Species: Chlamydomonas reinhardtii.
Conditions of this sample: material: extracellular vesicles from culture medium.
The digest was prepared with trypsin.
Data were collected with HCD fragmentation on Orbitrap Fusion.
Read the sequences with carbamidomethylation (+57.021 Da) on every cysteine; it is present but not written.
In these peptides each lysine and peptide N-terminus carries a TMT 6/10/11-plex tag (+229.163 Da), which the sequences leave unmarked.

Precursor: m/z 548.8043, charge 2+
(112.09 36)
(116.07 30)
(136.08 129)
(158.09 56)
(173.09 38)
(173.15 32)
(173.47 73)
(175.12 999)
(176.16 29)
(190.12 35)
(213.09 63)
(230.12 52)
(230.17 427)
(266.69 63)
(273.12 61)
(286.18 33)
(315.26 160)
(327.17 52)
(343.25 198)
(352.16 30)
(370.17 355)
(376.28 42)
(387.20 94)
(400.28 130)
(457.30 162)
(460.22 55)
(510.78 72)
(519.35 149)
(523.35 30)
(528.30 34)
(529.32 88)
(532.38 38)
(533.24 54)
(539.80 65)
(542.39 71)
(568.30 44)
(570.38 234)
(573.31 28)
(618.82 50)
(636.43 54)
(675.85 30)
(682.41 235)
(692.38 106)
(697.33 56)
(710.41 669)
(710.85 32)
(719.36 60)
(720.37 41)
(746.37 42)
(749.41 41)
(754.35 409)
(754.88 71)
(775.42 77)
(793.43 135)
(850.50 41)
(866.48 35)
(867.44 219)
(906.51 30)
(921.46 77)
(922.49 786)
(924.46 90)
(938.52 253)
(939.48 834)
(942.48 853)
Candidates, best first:
1. LGFYPDR, probability 0.75
Observed mass: 1095.594 Da
Fragment assignments: y1 (175.12) | b6 (922.49) | b4 (710.41) | tag ion (230.17) | y6 (754.35) | y3-17 (370.17) | a4 (682.41) | b1 (343.25) | a1 (315.26) | a3 (519.35) | b2 (400.28) | immonium Y (136.08) | y3 (387.20) | precursor-18^2 (539.80) | int. PD (213.09) | y2-17 (273.12) | y1-17 (158.09) | y5 (697.33) | y4-17 (533.24) | immonium R-17 (112.09)